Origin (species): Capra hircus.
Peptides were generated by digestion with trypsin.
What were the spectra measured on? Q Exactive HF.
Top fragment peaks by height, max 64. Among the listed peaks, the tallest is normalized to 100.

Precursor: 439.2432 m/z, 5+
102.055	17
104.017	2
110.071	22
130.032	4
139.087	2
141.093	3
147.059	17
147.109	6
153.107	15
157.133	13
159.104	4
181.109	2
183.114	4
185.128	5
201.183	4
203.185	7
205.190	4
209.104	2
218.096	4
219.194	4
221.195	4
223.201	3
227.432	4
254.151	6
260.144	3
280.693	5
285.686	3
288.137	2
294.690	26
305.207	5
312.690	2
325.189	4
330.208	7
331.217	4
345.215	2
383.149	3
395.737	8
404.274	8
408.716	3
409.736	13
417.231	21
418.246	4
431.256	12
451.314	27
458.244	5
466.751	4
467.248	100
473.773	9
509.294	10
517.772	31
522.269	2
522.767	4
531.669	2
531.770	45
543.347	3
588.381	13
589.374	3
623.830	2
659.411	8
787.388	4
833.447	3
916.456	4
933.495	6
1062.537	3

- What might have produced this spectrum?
  - (itraq8)-VREEDELAIC(pam)AHK(itraq8) | fairly confident

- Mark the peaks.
  102.06 E immonium, 110.07 H immonium, 157.13 internal LA-CO, 181.11 internal AH-CO, 185.13 internal LA, 209.10 internal AH, 280.69 b2++, 288.14 internal IC(pam), 294.69 y2++, 330.21 y3++, 345.22 b3++, 383.15 internal C(pam)AH, 404.27 b1, 408.72 y4-NH3++, 409.74 b4++, 417.23 y4++, 451.31 y1, 458.24 b5-H2O++, 467.25 b5++, 473.77 y5++, 509.29 y6++, 522.77 b6-H2O++, 531.77 b6++, 543.35 b2-NH3, 588.38 y2, 623.83 b8++, 659.41 y3, 833.45 y4, 916.46 b5-NH3, 933.50 b5, 1062.54 b6

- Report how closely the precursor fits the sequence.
  m/z (calc) = 439.2449; error = -3.8 ppm.